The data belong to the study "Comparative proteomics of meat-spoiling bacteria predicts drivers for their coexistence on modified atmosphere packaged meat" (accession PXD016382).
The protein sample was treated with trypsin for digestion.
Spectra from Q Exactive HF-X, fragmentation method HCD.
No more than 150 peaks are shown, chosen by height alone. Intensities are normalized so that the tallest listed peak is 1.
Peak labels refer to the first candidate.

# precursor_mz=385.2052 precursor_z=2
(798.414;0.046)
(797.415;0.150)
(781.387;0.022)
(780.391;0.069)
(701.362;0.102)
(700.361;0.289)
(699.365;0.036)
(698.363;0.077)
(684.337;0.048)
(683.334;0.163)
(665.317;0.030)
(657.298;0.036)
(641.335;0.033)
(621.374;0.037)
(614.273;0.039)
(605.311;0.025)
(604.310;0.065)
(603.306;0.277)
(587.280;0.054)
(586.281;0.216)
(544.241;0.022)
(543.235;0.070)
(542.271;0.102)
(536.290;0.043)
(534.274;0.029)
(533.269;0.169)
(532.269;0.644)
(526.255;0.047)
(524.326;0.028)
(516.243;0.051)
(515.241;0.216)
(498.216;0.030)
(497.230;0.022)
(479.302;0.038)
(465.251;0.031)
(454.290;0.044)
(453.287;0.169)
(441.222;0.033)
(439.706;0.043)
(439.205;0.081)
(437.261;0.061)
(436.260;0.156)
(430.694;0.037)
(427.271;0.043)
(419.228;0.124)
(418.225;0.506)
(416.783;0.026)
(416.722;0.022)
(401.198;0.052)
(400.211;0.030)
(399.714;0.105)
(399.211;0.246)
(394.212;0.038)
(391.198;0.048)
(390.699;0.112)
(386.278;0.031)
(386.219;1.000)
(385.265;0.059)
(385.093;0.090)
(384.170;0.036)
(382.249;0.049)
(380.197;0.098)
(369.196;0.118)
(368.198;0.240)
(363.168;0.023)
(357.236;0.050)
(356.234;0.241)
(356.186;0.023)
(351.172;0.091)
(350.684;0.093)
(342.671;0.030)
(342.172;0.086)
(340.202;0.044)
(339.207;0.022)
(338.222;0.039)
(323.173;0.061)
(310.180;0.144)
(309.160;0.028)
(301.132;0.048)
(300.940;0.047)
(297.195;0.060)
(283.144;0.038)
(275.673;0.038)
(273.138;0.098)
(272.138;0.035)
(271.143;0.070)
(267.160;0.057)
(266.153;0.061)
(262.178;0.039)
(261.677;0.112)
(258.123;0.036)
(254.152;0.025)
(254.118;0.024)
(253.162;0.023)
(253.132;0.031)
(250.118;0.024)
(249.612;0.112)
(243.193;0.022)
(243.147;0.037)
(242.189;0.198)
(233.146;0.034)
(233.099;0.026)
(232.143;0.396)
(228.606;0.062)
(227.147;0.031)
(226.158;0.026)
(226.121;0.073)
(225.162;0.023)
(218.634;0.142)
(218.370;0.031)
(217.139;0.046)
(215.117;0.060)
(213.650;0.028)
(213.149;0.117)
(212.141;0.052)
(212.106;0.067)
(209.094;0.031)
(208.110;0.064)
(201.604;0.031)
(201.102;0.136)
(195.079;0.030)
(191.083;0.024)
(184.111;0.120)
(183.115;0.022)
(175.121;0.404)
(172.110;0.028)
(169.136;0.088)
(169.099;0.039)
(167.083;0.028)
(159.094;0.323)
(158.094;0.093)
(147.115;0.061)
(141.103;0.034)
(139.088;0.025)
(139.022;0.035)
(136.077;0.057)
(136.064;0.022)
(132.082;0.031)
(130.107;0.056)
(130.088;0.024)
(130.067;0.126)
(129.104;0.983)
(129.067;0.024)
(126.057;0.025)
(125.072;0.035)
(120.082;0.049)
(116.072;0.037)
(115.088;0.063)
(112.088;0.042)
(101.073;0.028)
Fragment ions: {"101.073": "a2", "129.067": "b2", "129.104": "y1-H2O", "130.088": "y1-NH3", "130.107": "y1-H2O isotope", "136.077": "Y immonium", "147.115": "y1", "310.180": "y2", "441.222": "y3", "542.271": "y4", "641.335": "y5", "698.363": "y6", "699.365": "y6 isotope"}
Potential peptides:
1) AGVTMYK	probable
Theoretical neutral mass: 768.3840 Da; Residues whose order the peaks leave open: none